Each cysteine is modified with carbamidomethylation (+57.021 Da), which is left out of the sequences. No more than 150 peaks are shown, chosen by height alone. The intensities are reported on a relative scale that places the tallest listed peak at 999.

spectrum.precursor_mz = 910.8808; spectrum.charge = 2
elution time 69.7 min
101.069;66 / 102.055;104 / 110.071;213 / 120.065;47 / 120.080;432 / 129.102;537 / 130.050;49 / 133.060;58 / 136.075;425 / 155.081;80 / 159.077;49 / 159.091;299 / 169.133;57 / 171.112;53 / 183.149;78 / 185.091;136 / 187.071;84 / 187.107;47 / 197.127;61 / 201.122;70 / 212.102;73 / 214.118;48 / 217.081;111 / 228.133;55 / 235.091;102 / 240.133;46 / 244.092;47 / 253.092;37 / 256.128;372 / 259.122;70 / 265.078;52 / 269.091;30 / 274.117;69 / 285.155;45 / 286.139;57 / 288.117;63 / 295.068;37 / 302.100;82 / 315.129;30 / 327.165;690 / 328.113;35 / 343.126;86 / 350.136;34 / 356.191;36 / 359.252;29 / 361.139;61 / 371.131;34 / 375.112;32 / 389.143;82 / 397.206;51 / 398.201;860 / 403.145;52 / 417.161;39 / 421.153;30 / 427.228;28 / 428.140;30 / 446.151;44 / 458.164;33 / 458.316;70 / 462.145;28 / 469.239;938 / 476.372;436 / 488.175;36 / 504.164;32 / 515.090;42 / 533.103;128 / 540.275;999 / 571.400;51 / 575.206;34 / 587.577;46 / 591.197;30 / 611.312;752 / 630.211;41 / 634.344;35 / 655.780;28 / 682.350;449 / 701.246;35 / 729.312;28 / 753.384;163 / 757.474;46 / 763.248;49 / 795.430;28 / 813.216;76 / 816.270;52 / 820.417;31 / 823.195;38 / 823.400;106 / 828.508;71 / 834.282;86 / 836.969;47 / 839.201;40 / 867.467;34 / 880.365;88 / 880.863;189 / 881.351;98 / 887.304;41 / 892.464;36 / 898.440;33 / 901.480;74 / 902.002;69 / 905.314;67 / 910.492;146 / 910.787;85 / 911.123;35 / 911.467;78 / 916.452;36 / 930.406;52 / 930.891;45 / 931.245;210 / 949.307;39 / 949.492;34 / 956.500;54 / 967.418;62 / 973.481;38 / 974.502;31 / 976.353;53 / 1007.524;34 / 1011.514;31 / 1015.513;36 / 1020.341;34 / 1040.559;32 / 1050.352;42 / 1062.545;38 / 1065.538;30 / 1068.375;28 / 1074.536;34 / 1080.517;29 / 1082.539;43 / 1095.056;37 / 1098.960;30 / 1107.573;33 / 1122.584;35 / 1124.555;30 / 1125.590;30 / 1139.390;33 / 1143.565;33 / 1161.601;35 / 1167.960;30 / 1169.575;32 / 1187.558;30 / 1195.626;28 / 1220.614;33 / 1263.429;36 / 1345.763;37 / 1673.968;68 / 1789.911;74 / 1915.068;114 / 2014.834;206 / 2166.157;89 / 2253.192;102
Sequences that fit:
* [Acetyl]-AAAAAAAAAAGDSDSWDADT (prob. 0.99)
Chemical formula: C74H109N21O33; Theoretical neutral mass: 1819.7497 Da; Bonds covered: 12 of 19; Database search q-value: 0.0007; Neutral mass: 1819.747 Da
Peaks accounted for: b7 = 540.28, b6 = 469.24, b5 = 398.20, b8 = 611.31, b4 = 327.17, b9 = 682.35, b3 = 256.13, imm W = 159.09, b10 = 753.38, b2 = 185.09, y2-H2O = 217.08, y1-H2O = 102.06, y2 = 235.09, DA internal = 187.07, DSW internal = 389.14, SW internal = 274.12, y3-H2O = 288.12, a3 = 228.13, y4-H2O = 403.15, DA-CO internal = 159.08, AAA internal = 214.12, AGD internal = 244.09, y1 = 120.07, AAAA internal = 285.16, y10-H2O = 1050.35, WDAD internal = 488.18, DSW-H2O internal = 371.13, GDSD internal = 375.11, AAGD internal = 315.13, y4 = 421.15, y10 = 1068.38

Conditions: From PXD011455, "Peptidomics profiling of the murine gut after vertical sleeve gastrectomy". Sample organism: Mus musculus. Conditions of this sample: extract: 80% acetonitrile supernatant, HLB solid phase extraction, reduced and alkylated peptides. Take into account that no protease digestion was applied to these peptides. Tandem mass spectra were obtained on Q Exactive.